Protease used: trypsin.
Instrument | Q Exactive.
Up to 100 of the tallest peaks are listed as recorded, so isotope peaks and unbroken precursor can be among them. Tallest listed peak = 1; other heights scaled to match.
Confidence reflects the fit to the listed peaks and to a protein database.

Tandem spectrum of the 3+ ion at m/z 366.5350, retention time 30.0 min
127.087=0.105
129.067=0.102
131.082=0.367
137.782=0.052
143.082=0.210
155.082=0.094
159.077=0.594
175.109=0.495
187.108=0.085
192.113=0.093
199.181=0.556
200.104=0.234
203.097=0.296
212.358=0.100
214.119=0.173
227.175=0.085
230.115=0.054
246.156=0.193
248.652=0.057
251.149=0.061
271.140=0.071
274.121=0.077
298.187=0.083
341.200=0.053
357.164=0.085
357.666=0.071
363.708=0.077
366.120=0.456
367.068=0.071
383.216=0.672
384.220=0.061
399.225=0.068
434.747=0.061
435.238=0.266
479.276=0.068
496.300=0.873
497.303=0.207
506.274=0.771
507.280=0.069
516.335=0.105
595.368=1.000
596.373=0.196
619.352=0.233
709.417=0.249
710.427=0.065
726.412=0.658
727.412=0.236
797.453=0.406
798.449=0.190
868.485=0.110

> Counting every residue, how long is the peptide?
11 residues in total.

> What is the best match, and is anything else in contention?
TGAAAMVLHAR
Match probability: 0.99

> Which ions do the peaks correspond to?
246.156 (y2), 383.216 (y3), 192.113 (y3++), 496.300 (y4), 248.652 (y4++), 595.368 (y5), 298.187 (y5++), 726.412 (y6), 363.708 (y6++), 797.453 (y7), 399.225 (y7++), 868.485 (y8), 434.747 (y8++), 159.077 (b2), 230.115 (b3), 479.276 (y4-NH3), 131.082 (a2), 129.067 (internal GA), 143.082 (internal AA), 200.104 (internal GAA), 214.119 (internal AAA), 251.149 (internal LH), 271.140 (internal GAAA), 274.121 (internal AAM), 384.220 (y3 M+1), 497.303 (y4 M+1), 596.373 (y5 M+1), 727.412 (y6 M+1), 798.449 (y7 M+1)

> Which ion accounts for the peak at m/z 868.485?
The identity of the m/z 868.485 peak is y8: the last 8 residues (AAMVLHAR), charge 1+.

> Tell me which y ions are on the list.
y2, y3, y4, y5, y6, y7 and y8.

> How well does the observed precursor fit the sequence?
From the calculated m/z, 366.5343, an error of +1.8 ppm follows.